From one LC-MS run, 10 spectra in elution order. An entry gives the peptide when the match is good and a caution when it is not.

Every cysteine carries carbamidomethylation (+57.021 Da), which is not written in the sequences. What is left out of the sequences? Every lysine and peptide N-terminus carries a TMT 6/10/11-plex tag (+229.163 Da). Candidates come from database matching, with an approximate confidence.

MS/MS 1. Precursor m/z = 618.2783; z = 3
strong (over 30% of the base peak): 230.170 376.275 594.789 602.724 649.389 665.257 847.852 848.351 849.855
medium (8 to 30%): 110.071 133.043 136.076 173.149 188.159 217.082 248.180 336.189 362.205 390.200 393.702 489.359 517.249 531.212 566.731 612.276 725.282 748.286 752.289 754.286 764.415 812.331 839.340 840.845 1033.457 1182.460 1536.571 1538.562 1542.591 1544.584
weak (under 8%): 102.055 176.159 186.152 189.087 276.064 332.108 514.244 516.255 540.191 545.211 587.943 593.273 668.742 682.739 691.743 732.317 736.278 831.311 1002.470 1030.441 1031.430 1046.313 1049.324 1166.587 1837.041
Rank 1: CCDSVSEDCIK + a sodium ion in place of a proton (+21.982 Da) (site open) (prob. 90%)
Source protein: Vitamin D-binding protein (GC, Q3MHN5); Location: 265-275
Peak labels: intact tag (230.17) | y1 (376.28) | b3 (665.26) | y8^2 (594.79) | y3 (649.39) | y2 (489.36) | b1 (390.20) | a1 (362.21) | b4 (752.29) | y4 (764.42) | immonium C(cam) (133.04) | p-H2O^3 (612.28) | y10^2 (732.32) | y6 (1002.47)

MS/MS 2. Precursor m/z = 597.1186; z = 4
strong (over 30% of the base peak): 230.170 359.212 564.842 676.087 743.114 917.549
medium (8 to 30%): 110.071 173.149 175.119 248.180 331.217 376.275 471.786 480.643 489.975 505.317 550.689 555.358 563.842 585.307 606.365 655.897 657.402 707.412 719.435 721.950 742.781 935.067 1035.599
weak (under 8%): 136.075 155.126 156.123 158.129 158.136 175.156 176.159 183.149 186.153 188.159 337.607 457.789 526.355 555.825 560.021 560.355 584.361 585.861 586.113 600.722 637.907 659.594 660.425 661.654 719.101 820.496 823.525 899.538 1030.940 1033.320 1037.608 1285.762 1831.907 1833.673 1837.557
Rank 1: EPEKPAKPLTTEK via the M+1 peak (prob. 90%)
Modifications: only the fixed ones; Calculated monoisotopic mass: 2383.4498 Da; Bonds covered: 10 of 12; Order taken from the database: P2-E3, P5-A6
Peak labels: intact tag (230.17) | b1 (359.21) | y12^3 (676.09) | y6 (917.55) | a1 (331.22) | y1 (376.28) | y4 (707.41) | y9^2 (721.95) | b4^2 (471.79) | b7^3 (489.98) | y3 (606.37) | b3 (585.31) | y2 (505.32) | y10^3 (600.72) | b9^3+i (560.36) | b9^3 (560.02) | b6^2 (555.83) | int PEK (584.36) | y7^2 (637.91) | int KPA (526.36) | y5 (820.50) | y6-H2O (899.54)

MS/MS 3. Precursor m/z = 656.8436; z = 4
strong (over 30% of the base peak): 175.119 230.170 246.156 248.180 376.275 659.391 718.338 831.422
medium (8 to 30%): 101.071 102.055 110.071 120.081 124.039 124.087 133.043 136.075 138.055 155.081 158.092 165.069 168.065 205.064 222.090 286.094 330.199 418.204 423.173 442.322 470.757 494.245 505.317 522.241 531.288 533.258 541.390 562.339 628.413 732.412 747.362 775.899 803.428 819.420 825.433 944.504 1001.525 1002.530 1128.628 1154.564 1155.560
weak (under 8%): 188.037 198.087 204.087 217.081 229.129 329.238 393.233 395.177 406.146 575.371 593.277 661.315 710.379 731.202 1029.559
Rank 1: NGNHVANSPVSIMVVQSEIGDAR via the M+1 peak (prob. 90%)
Modifications: only the fixed ones; Calculated monoisotopic mass: 2622.3387 Da; Bonds covered: 8 of 22; Source protein: Filamin-B (Flnb, Q80X90); Location: 1981-2003; Order taken from the database: N1-I12, V15-Q16, S17-E18, G20-D21
Peak labels: y2 (246.16) | intact tag (230.17) | y1 (175.12) | y5 (531.29) | y7 (747.36) | y4 (418.20) | immonium H (110.07) | immonium Q (101.07) | b13^2 (775.90) | y1-NH3 (158.09) | immonium E (102.06) | b14^2 (825.43) | b12^2 (710.38) | y2-NH3 (229.13)

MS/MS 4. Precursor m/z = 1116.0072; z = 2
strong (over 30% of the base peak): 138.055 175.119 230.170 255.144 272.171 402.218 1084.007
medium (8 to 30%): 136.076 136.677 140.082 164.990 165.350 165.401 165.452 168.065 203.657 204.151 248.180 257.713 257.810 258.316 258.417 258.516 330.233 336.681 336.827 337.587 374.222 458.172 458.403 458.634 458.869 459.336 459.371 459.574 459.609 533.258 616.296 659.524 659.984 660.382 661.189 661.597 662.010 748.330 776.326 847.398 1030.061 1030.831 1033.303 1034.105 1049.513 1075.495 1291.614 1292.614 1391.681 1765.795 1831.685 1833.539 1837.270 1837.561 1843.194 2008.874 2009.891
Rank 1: GDMM(ox)CVNQNGGYLCIPR via the M+1 peak (prob. 85%)
Modifications: oxidation on M4; Calculated monoisotopic mass: 2229.0002 Da; Bonds covered: 6 of 16; Source protein: Fibulin-5 (Fbln5, Q9WVH9); Location: 55-71; Order taken from the database: G1-D2, M4-V6, N7-Q8, N9-I15
Peak labels: b2 (402.22) | intact tag (230.17) | y2 (272.17) | y2-NH3 (255.14) | y1 (175.12) | immonium Y (136.08) | b4-CH4SO (616.30) | b5-CH4SO (776.33) | y11+i (1292.61) | y11 (1291.61) | y9 (1049.51) | b3 (533.26) | a2 (374.22)

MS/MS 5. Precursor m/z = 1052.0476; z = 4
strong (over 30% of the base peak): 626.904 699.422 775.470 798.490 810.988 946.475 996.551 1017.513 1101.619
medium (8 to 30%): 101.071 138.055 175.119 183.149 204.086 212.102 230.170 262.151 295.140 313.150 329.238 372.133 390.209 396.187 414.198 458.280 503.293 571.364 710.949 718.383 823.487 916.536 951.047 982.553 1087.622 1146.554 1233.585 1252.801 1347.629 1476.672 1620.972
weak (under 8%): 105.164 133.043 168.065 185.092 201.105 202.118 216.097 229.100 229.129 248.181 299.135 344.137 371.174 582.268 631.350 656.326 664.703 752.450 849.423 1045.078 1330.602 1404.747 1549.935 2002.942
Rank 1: VEIQVPKPAEAPNCPLPSQTLENSEAPMSQLQSR via the M+1 peak (prob. 98%)
Modifications: only the fixed ones; Calculated monoisotopic mass: 4203.1710 Da; Bonds covered: 26 of 33; Source protein: Septin-9 (Septin9, Q80UG5); Location: 189-222; Order taken from the database: P6-K7, P8-A9, P12-N13, P17-L21
Peak labels: y8 (946.48) | b11^2 (810.99) | b16^2 (1101.62) | b14^2 (996.55) | b7^2 (626.90) | b5 (798.49) | y9 (1017.51) | b10^2 (775.47) | b4 (699.42) | intact tag (230.17) | y6 (718.38) | y10 (1146.55) | b13^2 (916.54) | y12 (1347.63) | int PSQ (313.15) | b2 (458.28) | y2 (262.15) | int PNC (372.13) | y11 (1233.59) | y4 (503.29) | b3 (571.36) | int PSQ-H2O (295.14) | int PN (212.10) | y13 (1476.67) | int PSQT (414.20) | y3 (390.21) | b7 (1252.80) | b1 (329.24) | y1 (175.12) | immonium Q (101.07) | b9^2 (710.95) | int PKPAEA (823.49) | b11 (1620.97) | int PKPAE (752.45) | int PS (185.09) | y12-NH3 (1330.60) | y5 (631.35) | int PNCPL (582.27) | int PM (229.10) | b10 (1549.94) | int PM-CO (201.11) | y7 (849.42) | immonium C(cam) (133.04) | b15^2 (1045.08) | int SQ (216.10) | int CPL (371.17) | int PSQTLE (656.33) | y18 (2002.94)

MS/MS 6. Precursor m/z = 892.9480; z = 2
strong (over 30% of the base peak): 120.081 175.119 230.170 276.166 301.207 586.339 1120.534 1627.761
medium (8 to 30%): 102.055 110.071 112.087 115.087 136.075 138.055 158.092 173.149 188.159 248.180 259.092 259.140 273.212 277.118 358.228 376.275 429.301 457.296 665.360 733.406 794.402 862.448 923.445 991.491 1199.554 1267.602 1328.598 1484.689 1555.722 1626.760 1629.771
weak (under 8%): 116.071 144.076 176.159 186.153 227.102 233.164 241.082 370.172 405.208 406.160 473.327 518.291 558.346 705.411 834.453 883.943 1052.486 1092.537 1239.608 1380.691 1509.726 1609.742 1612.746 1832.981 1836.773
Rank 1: AGVEFEEEFLETR (prob. 99%)
Modifications: only the fixed ones; Calculated monoisotopic mass: 1783.8831 Da; Precursor error: -0.9 ppm; Bonds covered: 12 of 12; Source protein: Glutathione S-transferase A4 (Gsta4, P24472); Location: 26-38; Order taken from the database: none
Peak labels: intact tag (230.17) | y2 (276.17) | y1 (175.12) | immonium F (120.08) | b8 (1120.53) | b4 (586.34) | b1 (301.21) | b2 (358.23) | b6 (862.45) | b7 (991.49) | a1 (273.21) | y12 (1484.69) | a3 (429.30) | y5 (665.36) | b3 (457.30) | immonium E (102.06) | b9 (1267.60) | b5 (733.41) | y9 (1199.55) | y1-NH3 (158.09) | y7 (923.45) | y10 (1328.60) | y2-NH3 (259.14) | y6 (794.40) | int EE (259.09) | int EF (277.12) | immonium R-NH3 (112.09) | a4 (558.35) | b11 (1509.73) | int EE-H2O (241.08) | y8 (1052.49) | int EFE (406.16) | a8 (1092.54) | b10 (1380.69) | a9 (1239.61) | a5 (705.41) | y3 (405.21) | p-H2O^2 (883.94) | a6 (834.45) | y4 (518.29)

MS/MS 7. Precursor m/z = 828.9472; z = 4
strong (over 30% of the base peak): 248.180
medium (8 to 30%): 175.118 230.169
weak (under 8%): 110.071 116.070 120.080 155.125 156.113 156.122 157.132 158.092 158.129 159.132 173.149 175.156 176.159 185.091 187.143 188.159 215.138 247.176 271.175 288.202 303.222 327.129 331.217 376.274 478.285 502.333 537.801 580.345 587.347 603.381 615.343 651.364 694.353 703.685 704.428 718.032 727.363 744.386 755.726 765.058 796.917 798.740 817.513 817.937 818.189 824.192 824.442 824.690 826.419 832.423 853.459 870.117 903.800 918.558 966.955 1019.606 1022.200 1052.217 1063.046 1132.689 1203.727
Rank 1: KDDEFLSNGQLLPDNFIAACTEK (prob. 35%)
Peak labels: intact tag (230.17) | b10^2 (796.92) | p-H2O^4 (824.44) | y1 (376.27) | p-NH3^4 (824.69) | immonium F (120.08) | b11^2 (853.46)

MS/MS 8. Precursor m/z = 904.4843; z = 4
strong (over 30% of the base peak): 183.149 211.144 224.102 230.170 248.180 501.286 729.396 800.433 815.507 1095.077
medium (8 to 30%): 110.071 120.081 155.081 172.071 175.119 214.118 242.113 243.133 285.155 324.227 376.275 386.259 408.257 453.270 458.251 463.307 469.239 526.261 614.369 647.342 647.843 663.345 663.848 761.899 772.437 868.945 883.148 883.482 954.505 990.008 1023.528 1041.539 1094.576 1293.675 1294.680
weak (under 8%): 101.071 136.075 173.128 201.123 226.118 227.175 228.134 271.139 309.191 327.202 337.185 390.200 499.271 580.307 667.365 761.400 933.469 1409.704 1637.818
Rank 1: GVDLDAPGSINGVPLLEVDLDSFEDKPWR via the M+3 peak (prob. 80%) / GVDLDAPGSIN(deam)GVPLLEVDLDSFEDKPWR via the M+2 peak (prob. 10%)
Source protein: Pre-mRNA 3'-end-processing factor FIP1 (Fip1l1, Q9D824); Location: 137-165
Peak labels under the best match: b5 (729.40) | b6 (800.43) | intact tag (230.17) | int PGS-H2O (224.10) | y4 (815.51) | y16^2+i (1095.08) | b3 (501.29) | y4^2 (408.26) | int PGS (242.11) | y1 (175.12) | int PLL (324.23) | int PLLE (453.27) | y8^2+i (647.84) | int PGSING (526.26) | y8^2 (647.34) | y3 (458.25) | b9-H2O (1023.53) | immonium F (120.08) | b9 (1041.54) | y10^2+i (761.90) | y16^2 (1094.58) | y8+i (1294.68) | b4 (614.37) | y8 (1293.68) | b2 (386.26) | int ING (285.16) | b8 (954.51) | int PGSIN (469.24) | a6 (772.44) | int NGV (271.14) | int APG (226.12) | int PLLEVD (667.37) | y10^2 (761.40)

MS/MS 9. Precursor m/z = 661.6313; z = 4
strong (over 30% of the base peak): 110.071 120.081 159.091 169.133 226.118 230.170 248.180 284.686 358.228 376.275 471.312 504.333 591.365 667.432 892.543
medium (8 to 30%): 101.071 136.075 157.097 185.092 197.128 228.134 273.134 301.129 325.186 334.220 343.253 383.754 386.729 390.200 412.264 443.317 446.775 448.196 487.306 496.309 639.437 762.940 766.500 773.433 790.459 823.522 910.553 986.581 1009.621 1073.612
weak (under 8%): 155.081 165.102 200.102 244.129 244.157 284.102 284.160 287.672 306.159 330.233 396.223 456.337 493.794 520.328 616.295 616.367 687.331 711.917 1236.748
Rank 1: QIPVVGSVLNWFSPVQASQK via the M+1 peak (prob. 99%)
Modifications: only the fixed ones; Calculated monoisotopic mass: 2641.4998 Da; Bonds covered: 14 of 19; Source protein: Pyridoxal-dependent decarboxylase domain-containing protein 1 (Pdxdc1, Q99K01); Location: 640-659; Order taken from the database: P3-V4, L9-N10, W11-F12, P14-V15, Q16-A17
Peak labels: b2 (471.31) | b4 (667.43) | y1 (376.28) | intact tag (230.17) | y3 (591.37) | immonium F (120.08) | immonium W (159.09) | int PV-CO (169.13) | b1 (358.23) | b7-H2O (892.54) | y2 (504.33) | int VGS-H2O (226.12) | immonium Q (101.07) | int PVQ (325.19) | y5 (790.46) | int PV (197.13) | b5 (766.50) | b7 (910.55) | int NW-CO (273.13) | y7 (986.58) | int LN (228.13) | int NW (301.13) | y2-NH3 (487.31) | y5-NH3 (773.43) | b6 (823.52) | int VG (157.10) | y5-H2O^2 (386.73) | b8 (1009.62) | int SP (185.09) | a2 (443.32) | a4 (639.44) | y8 (1073.61) | int NWF (448.20) | y7^2 (493.79) | int VGS (244.13) | int QA (200.10) | int SPV (284.16) | y2-NH3^2 (244.16) | y3-NH3^2 (287.67) | a1 (330.23) | b10 (1236.75) | int PVQA (396.22)

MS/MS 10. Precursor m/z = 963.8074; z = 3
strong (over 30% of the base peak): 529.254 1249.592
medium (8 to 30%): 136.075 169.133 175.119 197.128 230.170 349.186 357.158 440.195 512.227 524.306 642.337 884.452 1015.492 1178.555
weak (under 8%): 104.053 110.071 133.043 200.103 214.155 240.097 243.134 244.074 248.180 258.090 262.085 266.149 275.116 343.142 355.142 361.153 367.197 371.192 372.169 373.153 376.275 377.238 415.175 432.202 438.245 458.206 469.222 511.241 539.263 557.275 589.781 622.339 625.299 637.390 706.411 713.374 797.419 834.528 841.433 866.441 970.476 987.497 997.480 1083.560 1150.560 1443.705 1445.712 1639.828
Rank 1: FFLCSMYAPVCTVLEQALPPCR via the M+1 peak (prob. 50%) / FFLCSMYAPVCTVLEQAIPPCR via the M+1 peak (prob. 50%)
Peak labels under the best match: y4 (529.25) | b8 (1249.59) | immonium Y (136.08) | b6 (1015.49) | b7 (1178.56) | int PV-CO (169.13) | b5 (884.45) | y4-NH3 (512.23) | int PV (197.13) | int PVC (357.16) | y1 (175.12) | intact tag (230.17) | y5 (642.34) | b2 (524.31) | b3 (637.39) | b4 (797.42) | y9 (1083.56) | immonium M (104.05) | y3-NH3 (415.18) | immonium C(cam) (133.04) | y8 (970.48) | y3 (432.20) | y7 (841.43) | b1 (377.24) | y6 (713.37) | b5-H2O (866.44) | int CT-H2O (244.07) | int LCS-H2O (343.14) | a6 (987.50) | a7 (1150.56) | b6-H2O (997.48) | int PC (258.09) | b10 (1445.71) | int PVCT (458.21) | int LCS (361.15) | int LE (243.13) | y4-H2O (511.24) | int PVCTV (557.28) | y14 (1639.83) | int QA (200.10) | int LEQ (371.19) | y12 (1443.71) | int PPC (355.14) | int CT (262.09)

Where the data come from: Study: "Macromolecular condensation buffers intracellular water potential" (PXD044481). Source species: Mus musculus. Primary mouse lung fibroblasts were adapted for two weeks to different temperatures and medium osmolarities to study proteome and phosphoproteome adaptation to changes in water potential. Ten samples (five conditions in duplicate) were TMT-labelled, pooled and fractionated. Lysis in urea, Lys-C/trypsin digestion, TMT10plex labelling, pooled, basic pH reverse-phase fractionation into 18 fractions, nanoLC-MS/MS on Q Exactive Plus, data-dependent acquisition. Conditions of this sample: material: primary lung fibroblasts; tmt channels: control, hypoosmotic, hyperosmotic, low temperature, high temperature (duplicates) mixed in one run. The protease used was trypsin. MS2 fragmentation method: HCD.